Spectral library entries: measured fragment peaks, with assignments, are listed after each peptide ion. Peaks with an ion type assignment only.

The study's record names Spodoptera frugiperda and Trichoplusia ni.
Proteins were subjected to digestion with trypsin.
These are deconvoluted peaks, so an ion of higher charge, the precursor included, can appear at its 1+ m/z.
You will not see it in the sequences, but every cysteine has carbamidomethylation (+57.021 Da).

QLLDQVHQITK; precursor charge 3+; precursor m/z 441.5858
129.1024 42 y1-H2O
130.0867 35 y1-NH3
147.1131 65 y1
214.1545 30 a2
244.0922 31 int DQ
248.1615 32 y2
266.1249 34 int HQ
313.6837 20 y5²⁺
418.7355 28 y7-NH3²⁺
452.2518 30 b4-H2O
489.3046 22 y4
580.3095 44 b5-H2O
626.3635 90 y5
679.3763 32 b6-H2O
725.4304 33 y6
816.4375 48 b7-H2O
944.4935 76 b8-H2O
968.5170 100 y8
1081.5973 37 y9
Est. probability: 99%